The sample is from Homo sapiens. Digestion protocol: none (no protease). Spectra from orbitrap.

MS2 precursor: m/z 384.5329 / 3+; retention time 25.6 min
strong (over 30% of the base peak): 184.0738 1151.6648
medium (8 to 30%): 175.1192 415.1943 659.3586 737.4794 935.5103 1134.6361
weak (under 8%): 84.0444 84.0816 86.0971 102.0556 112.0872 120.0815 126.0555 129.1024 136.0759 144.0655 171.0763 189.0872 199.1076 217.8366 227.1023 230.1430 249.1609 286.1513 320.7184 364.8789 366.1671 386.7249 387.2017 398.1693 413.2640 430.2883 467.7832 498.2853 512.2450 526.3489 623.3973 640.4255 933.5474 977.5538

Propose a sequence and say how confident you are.
ESYIAEQRR, 98%

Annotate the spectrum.
- 659.3586: y(5)
- 175.1192: y(1)
- 935.5103: y(7)
- 386.7249: y(6)(2+)
- 136.0759: Y immonium
- 86.0971: L/I immonium
- 189.0872: a(2)
- 112.0872: R-NH3 immonium
- 230.1430: y(3)(2+)
- 286.1513: y(4)-NH3(2+)
- 84.0444: E-H2O immonium
- 102.0556: a(1)

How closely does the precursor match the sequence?
Calculated m/z: 384.5316; error: +3.3 ppm.

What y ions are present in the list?
y1, y3, y5, y6 and y7.